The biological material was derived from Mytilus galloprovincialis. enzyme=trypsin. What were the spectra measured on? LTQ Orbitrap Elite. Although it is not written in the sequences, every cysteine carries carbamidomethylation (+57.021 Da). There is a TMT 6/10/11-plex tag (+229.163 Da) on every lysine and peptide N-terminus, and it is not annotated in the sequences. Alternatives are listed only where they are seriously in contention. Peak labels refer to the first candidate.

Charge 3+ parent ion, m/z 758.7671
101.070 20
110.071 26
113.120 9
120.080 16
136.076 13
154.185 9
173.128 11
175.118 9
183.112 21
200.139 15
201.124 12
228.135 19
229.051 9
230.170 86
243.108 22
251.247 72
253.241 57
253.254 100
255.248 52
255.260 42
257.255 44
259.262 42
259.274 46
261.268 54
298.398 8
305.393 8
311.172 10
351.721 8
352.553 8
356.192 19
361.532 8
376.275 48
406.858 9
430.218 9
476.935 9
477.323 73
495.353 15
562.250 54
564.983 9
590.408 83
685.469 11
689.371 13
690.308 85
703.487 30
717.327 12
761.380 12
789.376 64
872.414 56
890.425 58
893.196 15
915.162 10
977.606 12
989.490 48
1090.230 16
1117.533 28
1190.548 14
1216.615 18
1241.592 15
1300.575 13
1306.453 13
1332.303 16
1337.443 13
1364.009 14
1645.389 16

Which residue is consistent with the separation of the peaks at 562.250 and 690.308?
It works out to 128.058, which fits glutamine (Q) (residue mass 128.059).

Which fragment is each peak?
cleaved tag at 230.170 | b4 at 690.308 | y3 at 590.408 | y2 at 477.323 | b5 at 789.376 | b6 at 890.425 | b6-18 at 872.414 | b3 at 562.250 | b7 at 989.490 | y1 at 376.275 | y4 at 703.487 | imm Q at 101.070 | int LNQ at 356.192 | b9 at 1216.615 | a5 at 761.380

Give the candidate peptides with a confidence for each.
GCDQVTVQVLNQLITK
Probability correct: 99%

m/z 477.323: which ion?
m/z 477.323 is y2: the last 2 residues (TK), charge 1+.

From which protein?
Vacuolar protein sorting-associated protein 35 (MGAL_10B000338, A0A8B6DMH6), residues 96 to 111.

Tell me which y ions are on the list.
y1, y2, y3 and y4.